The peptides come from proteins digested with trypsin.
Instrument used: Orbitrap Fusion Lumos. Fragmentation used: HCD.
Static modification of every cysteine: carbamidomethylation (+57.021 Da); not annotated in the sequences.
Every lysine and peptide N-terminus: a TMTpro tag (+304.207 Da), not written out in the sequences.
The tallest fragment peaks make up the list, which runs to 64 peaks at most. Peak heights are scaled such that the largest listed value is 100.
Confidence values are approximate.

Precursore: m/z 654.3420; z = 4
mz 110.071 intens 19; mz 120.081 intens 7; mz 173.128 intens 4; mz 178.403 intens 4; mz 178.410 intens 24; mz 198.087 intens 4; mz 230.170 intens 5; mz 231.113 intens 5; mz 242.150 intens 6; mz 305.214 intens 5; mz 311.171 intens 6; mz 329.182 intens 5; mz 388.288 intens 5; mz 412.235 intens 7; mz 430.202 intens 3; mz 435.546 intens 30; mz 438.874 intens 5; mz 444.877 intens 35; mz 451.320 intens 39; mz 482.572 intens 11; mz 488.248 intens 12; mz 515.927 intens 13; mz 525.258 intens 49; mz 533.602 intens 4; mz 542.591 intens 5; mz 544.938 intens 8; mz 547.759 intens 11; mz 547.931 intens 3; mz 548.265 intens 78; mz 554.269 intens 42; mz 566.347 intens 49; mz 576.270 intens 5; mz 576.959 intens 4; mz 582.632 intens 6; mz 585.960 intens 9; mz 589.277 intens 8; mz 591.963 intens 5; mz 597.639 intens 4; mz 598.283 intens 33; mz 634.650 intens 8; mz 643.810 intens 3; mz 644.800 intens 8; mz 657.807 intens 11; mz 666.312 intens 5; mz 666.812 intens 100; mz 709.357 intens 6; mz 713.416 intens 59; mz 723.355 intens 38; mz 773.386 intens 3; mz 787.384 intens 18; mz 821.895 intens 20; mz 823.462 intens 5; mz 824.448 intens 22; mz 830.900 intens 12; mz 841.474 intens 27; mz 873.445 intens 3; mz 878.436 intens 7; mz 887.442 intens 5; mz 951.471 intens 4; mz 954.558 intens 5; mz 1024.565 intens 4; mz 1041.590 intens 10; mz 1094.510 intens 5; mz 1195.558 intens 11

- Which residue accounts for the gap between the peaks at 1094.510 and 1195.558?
  A difference of 101.048 is observed; it matches threonine (T), residue mass 101.048.

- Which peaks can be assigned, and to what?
  m/z 110.07: Imm-H
m/z 120.08: Imm-F
m/z 242.15: LQ internal
m/z 305.21: whole tag
m/z 311.17: LQS-H2O internal
m/z 329.18: LQS internal
m/z 412.24: y4-H2O++
m/z 444.88: b8+++
m/z 451.32: y1
m/z 482.57: b9+++
m/z 525.26: b10+++
m/z 547.76: b6++
m/z 554.27: b11+++
m/z 566.35: y2
m/z 589.28: b7-H2O++
m/z 591.96: b12+++
m/z 598.28: b7++
m/z 634.65: b13+++
m/z 657.81: b8-H2O++
m/z 666.81: b8++
m/z 713.42: y3
m/z 723.36: b9++
m/z 787.38: b10++
m/z 821.90: b11-H2O++
m/z 823.46: y4-H2O
m/z 824.45: y4-NH3
m/z 830.90: b11++
m/z 841.47: y4
m/z 878.44: b12-H2O++
m/z 887.44: b12++
m/z 951.47: b13++
m/z 954.56: y5
m/z 1024.57: y6-NH3
m/z 1041.59: y6
m/z 1094.51: b6
m/z 1195.56: b7

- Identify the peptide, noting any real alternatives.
  ERDEMETHLQSLQFDK (99%)

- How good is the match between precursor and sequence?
  The error is +1.3 ppm, given a calculated m/z of 654.3411.

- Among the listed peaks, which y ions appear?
  y1, y2, y3, y4, y5 and y6.

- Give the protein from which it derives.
  Golgin subfamily A member 3 (GOLGA3, Q08378), residues 928 to 943.

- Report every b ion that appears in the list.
  b6, b7, b8, b9, b10, b11, b12 and b13.